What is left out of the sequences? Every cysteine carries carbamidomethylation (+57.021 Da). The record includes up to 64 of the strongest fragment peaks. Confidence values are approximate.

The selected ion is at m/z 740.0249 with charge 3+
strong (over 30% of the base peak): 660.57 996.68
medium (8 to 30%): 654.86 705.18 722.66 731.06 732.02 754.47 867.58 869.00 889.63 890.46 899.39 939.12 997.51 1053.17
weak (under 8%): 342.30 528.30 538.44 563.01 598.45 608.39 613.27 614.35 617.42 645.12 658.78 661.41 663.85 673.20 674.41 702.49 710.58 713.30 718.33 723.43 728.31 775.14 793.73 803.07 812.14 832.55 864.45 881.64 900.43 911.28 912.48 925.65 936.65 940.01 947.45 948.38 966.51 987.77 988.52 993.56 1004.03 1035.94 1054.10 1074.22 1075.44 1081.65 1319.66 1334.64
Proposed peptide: ILDVNDNDPKFPTNSNGETK 99%
Modifications: none
Chemical formula: C94H148N26O36
Theoretical neutral mass: 2217.0550 Da
Intensity explained: 43%
Bond coverage: 8 of 19
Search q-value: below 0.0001
Order not fixed by the main ion series: N5-D6, N7-D8, P9-K10, P12-K20
Peak annotations:
996.68,y18++
660.57,y12++
889.63,y16++
939.12,y17++
1053.17,y19++
899.39,b8
775.14,y14++
1319.66,y12
900.43,b8 iso1
947.45,y9
563.01,b10++
342.30,b3

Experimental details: Source species: Magallana gigas. enzyme=trypsin. Fragment m/z values are accurate only to about 0.5.